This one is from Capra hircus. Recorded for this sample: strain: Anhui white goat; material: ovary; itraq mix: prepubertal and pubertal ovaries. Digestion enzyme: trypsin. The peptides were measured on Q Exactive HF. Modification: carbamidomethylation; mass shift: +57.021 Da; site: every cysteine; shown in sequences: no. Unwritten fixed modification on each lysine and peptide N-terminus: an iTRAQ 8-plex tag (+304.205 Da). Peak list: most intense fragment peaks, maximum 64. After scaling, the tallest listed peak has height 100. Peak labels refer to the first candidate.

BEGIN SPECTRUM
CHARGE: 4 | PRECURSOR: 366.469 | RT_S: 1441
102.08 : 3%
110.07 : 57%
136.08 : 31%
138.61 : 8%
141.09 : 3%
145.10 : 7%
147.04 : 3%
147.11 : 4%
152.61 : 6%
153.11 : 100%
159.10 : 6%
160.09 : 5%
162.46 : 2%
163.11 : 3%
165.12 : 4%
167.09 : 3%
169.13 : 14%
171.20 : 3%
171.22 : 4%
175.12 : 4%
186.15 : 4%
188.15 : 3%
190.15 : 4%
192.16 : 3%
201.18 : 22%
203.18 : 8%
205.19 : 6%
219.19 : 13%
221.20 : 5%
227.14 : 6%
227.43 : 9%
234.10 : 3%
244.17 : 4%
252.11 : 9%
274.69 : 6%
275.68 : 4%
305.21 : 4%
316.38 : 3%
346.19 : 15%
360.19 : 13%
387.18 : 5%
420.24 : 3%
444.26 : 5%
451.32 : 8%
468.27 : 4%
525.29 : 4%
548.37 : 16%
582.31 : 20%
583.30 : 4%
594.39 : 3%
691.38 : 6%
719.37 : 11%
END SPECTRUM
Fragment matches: 451.32 [y1], 548.37 [y2], 274.69 [y2++], 468.27 [b1], 525.29 [b2], 582.31 [b3], 719.37 [b4], 360.19 [b4++], 691.38 [a4], 110.07 [Imm-H], 136.08 [Imm-Y], 305.21 [cleaved tag]
Hits:
- YGGHPVPK (prob. 99%)
Mods: only the fixed ones
Formula: C54[13C]14H107N17[15N]2O16
Theoretical neutral mass: 1461.8554 Da
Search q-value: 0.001
Precursor neutral mass: 1461.847 Da